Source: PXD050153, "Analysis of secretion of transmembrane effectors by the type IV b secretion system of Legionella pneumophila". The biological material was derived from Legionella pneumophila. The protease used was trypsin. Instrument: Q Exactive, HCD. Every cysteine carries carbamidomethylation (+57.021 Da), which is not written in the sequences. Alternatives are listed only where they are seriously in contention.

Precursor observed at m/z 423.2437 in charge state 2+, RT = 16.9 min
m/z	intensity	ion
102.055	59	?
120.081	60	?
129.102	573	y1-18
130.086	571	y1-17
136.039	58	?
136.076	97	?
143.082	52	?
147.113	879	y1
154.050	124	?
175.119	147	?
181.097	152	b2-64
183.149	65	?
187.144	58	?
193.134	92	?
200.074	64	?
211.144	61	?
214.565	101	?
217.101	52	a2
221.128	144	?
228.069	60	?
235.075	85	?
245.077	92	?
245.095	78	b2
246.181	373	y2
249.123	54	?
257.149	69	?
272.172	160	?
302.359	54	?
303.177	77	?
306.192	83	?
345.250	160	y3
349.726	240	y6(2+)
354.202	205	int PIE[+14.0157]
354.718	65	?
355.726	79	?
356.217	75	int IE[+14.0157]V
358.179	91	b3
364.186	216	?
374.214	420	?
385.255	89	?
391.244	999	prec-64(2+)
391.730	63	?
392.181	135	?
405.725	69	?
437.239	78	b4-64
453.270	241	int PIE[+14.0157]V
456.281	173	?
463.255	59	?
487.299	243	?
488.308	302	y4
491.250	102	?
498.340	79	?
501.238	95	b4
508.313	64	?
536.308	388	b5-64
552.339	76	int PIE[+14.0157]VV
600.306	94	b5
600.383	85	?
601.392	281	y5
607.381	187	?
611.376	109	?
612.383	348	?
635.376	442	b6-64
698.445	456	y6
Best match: M[+15.9949]PIE[+14.0157]VVK - 90%
PTMs: oxidation on M1 and methylation on E4 | Formula: C38H68N8O11S | Calculated monoisotopic mass: 844.4728 Da | Error: +0.0 ppm | Share of listed intensity explained: 61% | Observed mass: 844.473 Da | Order not shown by the fragments: none